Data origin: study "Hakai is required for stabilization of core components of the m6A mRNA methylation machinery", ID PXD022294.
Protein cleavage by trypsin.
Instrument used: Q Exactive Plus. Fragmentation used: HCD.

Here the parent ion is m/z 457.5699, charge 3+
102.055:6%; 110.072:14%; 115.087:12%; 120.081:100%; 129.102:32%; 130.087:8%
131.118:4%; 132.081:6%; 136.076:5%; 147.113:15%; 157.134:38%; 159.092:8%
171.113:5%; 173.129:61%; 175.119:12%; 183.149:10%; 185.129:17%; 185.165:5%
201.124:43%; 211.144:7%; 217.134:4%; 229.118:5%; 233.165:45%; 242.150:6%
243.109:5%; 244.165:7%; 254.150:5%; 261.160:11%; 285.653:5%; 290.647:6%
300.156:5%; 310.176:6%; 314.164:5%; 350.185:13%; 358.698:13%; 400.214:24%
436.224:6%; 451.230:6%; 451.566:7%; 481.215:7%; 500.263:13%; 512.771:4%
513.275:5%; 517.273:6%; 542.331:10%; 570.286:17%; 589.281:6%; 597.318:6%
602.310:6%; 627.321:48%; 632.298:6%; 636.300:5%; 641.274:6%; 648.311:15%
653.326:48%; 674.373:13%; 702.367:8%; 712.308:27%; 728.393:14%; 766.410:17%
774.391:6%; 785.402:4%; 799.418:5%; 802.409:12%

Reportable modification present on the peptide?
No, there is none to report.

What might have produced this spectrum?
WKANPFGGASHAK 99%

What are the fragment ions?
120.081 is Imm-F | 627.321 is y7 | 201.124 is y2-NH3 | 129.102 is y1-H2O | 147.113 is y1 | 110.072 is Imm-H | 500.263 is b4 | 130.087 is y1-NH3 | 159.092 is Imm-W | 451.566 is precursor-H2O+++ | 436.224 is y9++ | 597.318 is b5 | 290.647 is b5-NH3++ | 774.391 is y8 | 513.275 is y5 | 314.164 is y7++ | 285.653 is y6++

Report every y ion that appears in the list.
y1, y5, y6, y7, y8 and y9.

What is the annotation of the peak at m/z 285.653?
What appears at m/z 285.653 is y6++, namely the last 6 residues (GASHAK), charge 2+.

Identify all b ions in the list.
b4 and b5.

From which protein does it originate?
Small ribosomal subunit protein uS12 (RpS23, Q8T3U2), residues 36 to 48.